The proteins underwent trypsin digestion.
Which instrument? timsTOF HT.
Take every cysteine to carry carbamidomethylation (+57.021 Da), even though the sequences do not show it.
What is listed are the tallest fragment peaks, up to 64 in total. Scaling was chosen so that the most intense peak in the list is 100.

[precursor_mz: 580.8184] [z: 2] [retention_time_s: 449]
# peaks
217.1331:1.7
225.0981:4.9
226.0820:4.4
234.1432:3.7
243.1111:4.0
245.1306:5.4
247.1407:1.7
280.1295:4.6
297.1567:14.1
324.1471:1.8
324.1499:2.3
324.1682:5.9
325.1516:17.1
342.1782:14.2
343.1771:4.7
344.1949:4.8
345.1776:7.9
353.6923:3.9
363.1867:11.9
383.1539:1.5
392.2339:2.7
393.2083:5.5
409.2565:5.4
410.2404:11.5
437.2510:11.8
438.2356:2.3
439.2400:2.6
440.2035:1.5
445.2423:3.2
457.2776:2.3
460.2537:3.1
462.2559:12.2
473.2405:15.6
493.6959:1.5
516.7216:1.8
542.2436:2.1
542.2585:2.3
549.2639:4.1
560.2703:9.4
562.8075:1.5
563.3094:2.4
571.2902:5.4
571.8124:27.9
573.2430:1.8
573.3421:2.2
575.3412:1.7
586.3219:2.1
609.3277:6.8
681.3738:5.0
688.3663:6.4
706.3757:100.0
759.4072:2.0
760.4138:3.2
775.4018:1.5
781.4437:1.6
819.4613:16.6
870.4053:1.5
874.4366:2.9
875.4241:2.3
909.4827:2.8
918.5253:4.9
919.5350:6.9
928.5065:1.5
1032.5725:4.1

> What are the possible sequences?
QNVIPFVESK (prob. 0.99)

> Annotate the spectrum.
[(217.13, "int PF-CO"), (225.10, "b2-H2O"), (226.08, "b2-NH3"), (234.14, "y2"), (243.11, "b2"), (245.13, "int PF"), (324.17, "b3-H2O"), (325.15, "b3-NH3"), (342.18, "b3"), (344.19, "int PFV"), (345.18, "y3-H2O"), (353.69, "y6 2+"), (363.19, "y3"), (410.24, "y7 2+"), (437.25, "b4-H2O"), (438.24, "b4-NH3"), (457.28, "int VIPF"), (462.26, "y4"), (473.24, "int PFVE"), (560.27, "int PFVES"), (571.81, "parent-H2O 2+"), (609.33, "y5"), (681.37, "b6-H2O"), (688.37, "y6-H2O"), (706.38, "y6"), (819.46, "y7"), (909.48, "b8-H2O"), (918.53, "y8"), (1032.57, "y9")]